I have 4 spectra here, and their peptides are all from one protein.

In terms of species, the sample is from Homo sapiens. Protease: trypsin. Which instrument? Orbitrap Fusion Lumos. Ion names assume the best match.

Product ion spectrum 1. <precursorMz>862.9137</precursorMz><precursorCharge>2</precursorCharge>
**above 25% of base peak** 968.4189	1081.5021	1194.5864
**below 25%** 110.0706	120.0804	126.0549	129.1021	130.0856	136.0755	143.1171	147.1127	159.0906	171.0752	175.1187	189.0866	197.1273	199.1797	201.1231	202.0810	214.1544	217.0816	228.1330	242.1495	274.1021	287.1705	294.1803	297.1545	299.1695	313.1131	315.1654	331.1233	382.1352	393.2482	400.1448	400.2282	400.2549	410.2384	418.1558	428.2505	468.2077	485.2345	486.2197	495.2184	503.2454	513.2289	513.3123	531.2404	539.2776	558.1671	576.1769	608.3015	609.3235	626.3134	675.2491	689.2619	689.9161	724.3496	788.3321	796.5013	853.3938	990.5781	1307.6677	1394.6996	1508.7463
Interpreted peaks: {"y1 +K": 147.1127, "y2 +F": 294.1803, "y3 +V": 393.2482, "y5 +SE": 609.3235, "y6 +D": 724.3496, "y7 +E": 853.3938, "y8 +D": 968.4189, "y9 +L": 1081.5021, "y10 +L": 1194.5864, "y11 +L": 1307.6677, "y12 +S": 1394.6996, "y14 +GG": 1508.7463, "b2 +SE": 217.0816, "b3 +G": 274.1021, "b4 +G": 331.1233, "b5 +S": 418.1558, "b6 +L": 531.2404, "y1-H2O": 129.1021, "y1-NH3": 130.0856, "b4-H2O": 313.1131, "b5-H2O": 400.1448, "b6-H2O": 513.2289, "b7-H2O": 626.3134, "a2": 189.0866, "a6": 503.2454, "internal-SL": 201.1231, "internal-GGS": 202.0810, "internal-GGSL": 315.1654, "immonium F": 120.0804}
Sequences that fit:
#1 SEGGSLLLDEDSEVFK - near certain, 99%

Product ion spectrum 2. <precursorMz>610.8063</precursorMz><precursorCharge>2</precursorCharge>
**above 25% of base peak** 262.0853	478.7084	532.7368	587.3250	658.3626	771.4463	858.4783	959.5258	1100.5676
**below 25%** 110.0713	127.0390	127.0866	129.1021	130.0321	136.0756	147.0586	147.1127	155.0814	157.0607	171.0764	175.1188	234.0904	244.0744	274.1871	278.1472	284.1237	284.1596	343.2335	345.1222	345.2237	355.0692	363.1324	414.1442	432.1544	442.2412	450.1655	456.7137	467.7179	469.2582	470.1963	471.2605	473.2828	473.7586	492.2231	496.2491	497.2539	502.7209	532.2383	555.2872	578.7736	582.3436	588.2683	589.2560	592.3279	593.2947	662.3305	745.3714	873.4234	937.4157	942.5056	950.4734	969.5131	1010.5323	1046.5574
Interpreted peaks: {"y1 +R": 175.1188, "y2 +V": 274.1871, "y3 +A": 345.2237, "y4 +Q": 473.2828, "y5 +N": 587.3250, "y6 +A": 658.3626, "y7 +I": 771.4463, "y8 +S": 858.4783, "y9 +T": 959.5258, "y10 +S": 1046.5574, "b2 +C[Propionamide]S": 262.0853, "b3 +T": 363.1324, "b4 +S": 450.1655, "y9-NH3": 942.5056, "y9-H2O²⁺": 471.2605, "b2-H2O": 244.0744, "b3-H2O": 345.1222, "b4-H2O": 432.1544, "a1": 147.0586, "a2": 234.0904}
Sequences that fit:
#1 C[Propionamide]STSIANQAVR - very likely, 90%

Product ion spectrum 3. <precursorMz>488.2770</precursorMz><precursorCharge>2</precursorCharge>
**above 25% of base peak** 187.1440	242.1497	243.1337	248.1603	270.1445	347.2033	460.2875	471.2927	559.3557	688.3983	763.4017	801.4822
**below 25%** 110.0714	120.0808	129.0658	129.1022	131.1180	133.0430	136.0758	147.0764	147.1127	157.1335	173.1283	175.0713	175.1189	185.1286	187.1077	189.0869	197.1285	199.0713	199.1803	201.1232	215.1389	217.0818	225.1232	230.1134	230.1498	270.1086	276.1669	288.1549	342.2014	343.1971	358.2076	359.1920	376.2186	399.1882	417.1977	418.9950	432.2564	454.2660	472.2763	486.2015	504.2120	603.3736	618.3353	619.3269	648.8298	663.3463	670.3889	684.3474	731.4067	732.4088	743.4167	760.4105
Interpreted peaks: {"y1 +R": 175.1189, "y2 +T": 276.1669, "y3 +A": 347.2033, "y4 +L": 460.2875, "y5 +V": 559.3557, "y6 +E": 688.3983, "y7 +L": 801.4822, "b2 +SS": 175.0713, "b3 +L": 288.1549, "b4 +E": 417.1977, "y6-H2O": 670.3889, "b3-H2O": 270.1445, "b4-H2O": 399.1882, "a2": 147.0764, "internal-LEV": 342.2014}
Sequences that fit:
#1 SSLEVLATR - near certain, 99%

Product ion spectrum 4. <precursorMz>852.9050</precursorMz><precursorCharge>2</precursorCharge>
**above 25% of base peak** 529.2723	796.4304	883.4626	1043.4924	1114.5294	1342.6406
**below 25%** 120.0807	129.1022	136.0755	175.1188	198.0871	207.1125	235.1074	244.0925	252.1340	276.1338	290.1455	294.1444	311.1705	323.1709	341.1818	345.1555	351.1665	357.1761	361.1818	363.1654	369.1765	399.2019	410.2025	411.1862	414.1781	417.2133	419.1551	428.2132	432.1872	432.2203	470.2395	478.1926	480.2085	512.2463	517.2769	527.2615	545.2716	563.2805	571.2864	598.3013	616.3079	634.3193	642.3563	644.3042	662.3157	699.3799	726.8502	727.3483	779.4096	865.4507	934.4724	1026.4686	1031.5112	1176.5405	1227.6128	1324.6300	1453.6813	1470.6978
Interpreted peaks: {"y1 +R": 175.1188, "y2 +D": 290.1455, "y3 +A": 361.1818, "y4 +A": 432.2203, "y5 +P": 529.2723, "y6 +L": 642.3563, "y7 +G": 699.3799, "y8 +P": 796.4304, "y9 +S": 883.4626, "y10 +C[Carbamidomethyl]": 1043.4924, "y11 +A": 1114.5294, "y12 +L": 1227.6128, "y13 +S[Formyl]": 1342.6406, "y14 +Q": 1470.6978, "b2 +SF": 235.1074, "b3 +Q": 363.1654, "b4 +S[Formyl]": 478.1926, "b6 +LA": 662.3157, "b11": 1176.5405, "y5-NH3": 512.2463, "y8-NH3": 779.4096, "y9-H2O": 865.4507, "y10-NH3": 1026.4686, "y13-H2O": 1324.6300, "y14-NH3": 1453.6813, "y14-H2O²⁺": 726.8502, "b3-H2O": 345.1555, "b6-H2O": 644.3042, "a2": 207.1125, "a6": 634.3193, "internal-QS[Formyl]": 244.0925, "internal-FQ": 276.1338, "internal-QS[Formyl]L": 357.1761, "internal-QS[Formyl]LA": 428.2132, "internal-LAC[Carbamidomethyl]S": 432.1872, "immonium F": 120.0807, "y14-H2O²⁺ iso1": 727.3483}
Sequences that fit:
#1 SFQS[Formyl]LAC[Carbamidomethyl]SPGLPAADR - very likely, 90%

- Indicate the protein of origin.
  PDZ and LIM domain protein 2 (PDLIM2, Q96JY6).

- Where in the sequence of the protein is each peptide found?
  SSLEVLATR (95-103), SFQSLACSPGLPAADR (154-169), SEGGSLLLDEDSEVFK (209-224), CSTSIANQAVR (289-299).

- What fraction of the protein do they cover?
  Coverage: 52 of 352 residues, 15%.